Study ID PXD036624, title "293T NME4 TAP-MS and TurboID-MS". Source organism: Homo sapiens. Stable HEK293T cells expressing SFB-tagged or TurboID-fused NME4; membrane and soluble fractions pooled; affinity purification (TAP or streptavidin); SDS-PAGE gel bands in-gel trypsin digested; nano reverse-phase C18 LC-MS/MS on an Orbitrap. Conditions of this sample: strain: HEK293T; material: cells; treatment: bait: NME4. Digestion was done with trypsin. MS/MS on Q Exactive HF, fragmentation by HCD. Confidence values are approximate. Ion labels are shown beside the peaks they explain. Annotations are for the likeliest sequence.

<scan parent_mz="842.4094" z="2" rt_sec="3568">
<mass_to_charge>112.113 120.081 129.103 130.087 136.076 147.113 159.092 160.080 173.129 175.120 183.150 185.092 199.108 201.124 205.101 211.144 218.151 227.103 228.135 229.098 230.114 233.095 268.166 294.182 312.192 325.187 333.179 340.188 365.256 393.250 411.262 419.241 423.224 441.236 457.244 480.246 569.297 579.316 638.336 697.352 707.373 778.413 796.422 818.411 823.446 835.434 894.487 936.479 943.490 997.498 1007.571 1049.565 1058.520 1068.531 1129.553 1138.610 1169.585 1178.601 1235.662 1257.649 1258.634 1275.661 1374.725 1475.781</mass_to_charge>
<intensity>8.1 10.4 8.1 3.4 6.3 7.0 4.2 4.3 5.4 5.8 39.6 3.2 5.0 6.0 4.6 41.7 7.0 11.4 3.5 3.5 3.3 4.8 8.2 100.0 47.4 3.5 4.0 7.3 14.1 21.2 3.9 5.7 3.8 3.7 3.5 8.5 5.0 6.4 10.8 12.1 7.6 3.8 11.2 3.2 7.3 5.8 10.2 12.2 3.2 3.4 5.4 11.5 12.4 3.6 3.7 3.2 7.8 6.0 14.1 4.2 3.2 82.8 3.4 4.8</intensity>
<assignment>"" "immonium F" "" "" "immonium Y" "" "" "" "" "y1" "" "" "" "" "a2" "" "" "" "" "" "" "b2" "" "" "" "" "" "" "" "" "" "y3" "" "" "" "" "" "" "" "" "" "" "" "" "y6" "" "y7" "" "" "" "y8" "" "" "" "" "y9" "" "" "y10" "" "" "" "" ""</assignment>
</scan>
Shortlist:
1) MTTDPMLAYLQPFR, 90%
Molecular formula: C76H118N18O21S2 | Explained intensity: 11% | Cleavages seen: 8 of 13 | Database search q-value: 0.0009 | Species: Homo sapiens